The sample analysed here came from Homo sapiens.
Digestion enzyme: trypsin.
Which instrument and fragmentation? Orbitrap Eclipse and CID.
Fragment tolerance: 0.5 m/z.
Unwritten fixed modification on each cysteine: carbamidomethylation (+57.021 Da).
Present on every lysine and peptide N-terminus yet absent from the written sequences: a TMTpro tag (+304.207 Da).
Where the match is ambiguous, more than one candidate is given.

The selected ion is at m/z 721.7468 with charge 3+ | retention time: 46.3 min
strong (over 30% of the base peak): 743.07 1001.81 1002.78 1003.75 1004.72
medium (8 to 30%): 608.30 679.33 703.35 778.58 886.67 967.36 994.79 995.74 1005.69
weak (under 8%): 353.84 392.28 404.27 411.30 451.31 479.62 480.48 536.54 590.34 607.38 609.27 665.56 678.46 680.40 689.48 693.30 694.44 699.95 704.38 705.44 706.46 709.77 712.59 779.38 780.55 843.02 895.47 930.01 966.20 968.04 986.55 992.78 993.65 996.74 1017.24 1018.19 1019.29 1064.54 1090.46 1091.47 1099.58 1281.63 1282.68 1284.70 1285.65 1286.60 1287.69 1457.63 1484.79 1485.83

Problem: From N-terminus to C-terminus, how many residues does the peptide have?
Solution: Length: 14 residues.

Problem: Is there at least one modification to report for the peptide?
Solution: No, none to report.

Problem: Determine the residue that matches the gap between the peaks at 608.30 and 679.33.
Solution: Difference 71.03, in line with alanine (A) (residue mass 71.04).

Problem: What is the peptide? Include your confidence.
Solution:
1. SSEAPPLINEDVKR - almost certain

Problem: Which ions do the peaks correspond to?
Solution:
1064.54: y6
1484.79: y10
743.07: y10^2
778.58: y11^2
843.02: y12^2
886.67: y13^2
392.28: b1
608.30: b3
679.33: b4
986.55: b7
1099.58: b8
1457.63: b11
994.79: b13^2
689.48: y3-NH3
451.31: a2
609.27: b3+i
680.40: b4+i
1485.83: y10+i

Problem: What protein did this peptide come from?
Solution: Dolichyl-diphosphooligosaccharide--protein glycosyltransferase subunit 1 (RPN1, P04843), residues 25 to 38.

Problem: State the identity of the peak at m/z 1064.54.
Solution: That peak, m/z 1064.54, is y6: the last 6 residues (NEDVKR), charge 1+.

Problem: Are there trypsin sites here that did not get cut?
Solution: 1, namely after K13.